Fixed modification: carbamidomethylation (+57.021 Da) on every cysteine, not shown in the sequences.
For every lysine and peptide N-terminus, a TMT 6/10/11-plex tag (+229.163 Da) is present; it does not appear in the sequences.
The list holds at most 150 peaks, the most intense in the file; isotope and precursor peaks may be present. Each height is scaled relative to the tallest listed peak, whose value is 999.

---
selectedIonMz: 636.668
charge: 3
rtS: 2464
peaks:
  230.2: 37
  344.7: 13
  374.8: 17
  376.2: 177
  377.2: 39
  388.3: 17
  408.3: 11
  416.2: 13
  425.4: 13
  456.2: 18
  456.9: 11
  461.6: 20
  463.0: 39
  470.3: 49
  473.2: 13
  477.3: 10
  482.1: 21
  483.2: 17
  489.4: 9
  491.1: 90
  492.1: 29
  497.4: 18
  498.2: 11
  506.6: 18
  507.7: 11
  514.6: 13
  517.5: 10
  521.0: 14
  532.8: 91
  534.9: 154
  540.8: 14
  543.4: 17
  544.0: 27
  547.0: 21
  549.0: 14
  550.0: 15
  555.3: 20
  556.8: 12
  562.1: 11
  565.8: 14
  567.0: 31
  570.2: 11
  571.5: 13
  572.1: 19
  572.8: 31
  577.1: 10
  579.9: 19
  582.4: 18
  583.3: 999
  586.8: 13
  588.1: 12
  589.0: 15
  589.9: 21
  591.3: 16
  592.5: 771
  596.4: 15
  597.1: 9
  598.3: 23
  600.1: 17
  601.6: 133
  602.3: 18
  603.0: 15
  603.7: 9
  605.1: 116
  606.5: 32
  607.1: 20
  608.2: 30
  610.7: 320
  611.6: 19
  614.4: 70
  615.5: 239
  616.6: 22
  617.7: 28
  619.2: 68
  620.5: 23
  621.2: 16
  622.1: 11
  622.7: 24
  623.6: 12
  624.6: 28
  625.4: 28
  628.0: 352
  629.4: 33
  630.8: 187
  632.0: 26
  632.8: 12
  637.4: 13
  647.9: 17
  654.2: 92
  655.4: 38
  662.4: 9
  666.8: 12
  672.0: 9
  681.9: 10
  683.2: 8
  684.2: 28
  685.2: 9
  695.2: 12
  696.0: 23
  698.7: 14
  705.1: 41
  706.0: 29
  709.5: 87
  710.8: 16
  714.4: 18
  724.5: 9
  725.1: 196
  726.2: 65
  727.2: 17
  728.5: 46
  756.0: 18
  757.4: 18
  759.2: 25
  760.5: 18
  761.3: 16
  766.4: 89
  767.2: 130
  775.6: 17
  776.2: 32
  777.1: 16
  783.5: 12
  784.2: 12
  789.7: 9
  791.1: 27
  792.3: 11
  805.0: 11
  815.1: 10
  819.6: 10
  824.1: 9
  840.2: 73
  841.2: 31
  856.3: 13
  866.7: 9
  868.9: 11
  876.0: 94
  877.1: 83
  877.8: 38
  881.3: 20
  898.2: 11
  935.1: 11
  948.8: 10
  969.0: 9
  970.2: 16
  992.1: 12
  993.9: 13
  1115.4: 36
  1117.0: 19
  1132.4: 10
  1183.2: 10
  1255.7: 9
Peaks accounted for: y1 (376.2), y2 (491.1), y3 (654.2), y4 (725.1), y5 (840.2), b4 (776.2), b5++ (470.3), b6++ (534.9), b7++ (592.5), b8++ (628.0), b9++ (709.5), b10++ (767.2), b2-H2O (482.1), b4-NH3 (759.2), b7-H2O++ (583.3), parent-H2O+++ (630.8), y1 13C (377.2), y2 13C (492.1), y4 13C (726.2), b4 13C (777.1), y5 13C (841.2)
What it could be:
1) RNYIYEDAYDK | 99%
Chemical formula: C81[13C]8H132N18[15N]2O26
Monoisotopic mass: 1906.9831 Da
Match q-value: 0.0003
Source protein: Ubiquitin-protein ligase E3C (Ube3c, Q80U95)
Residues: 729-739
Taxon: Mus musculus
Residues the ladder does not order: R1-I4

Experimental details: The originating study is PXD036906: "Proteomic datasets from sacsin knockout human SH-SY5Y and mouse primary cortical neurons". Species of origin: Mus musculus. The proteins underwent trypsin digestion. Fragmentation: CID. Low-resolution MS/MS; allow 0.5 m/z on fragment masses.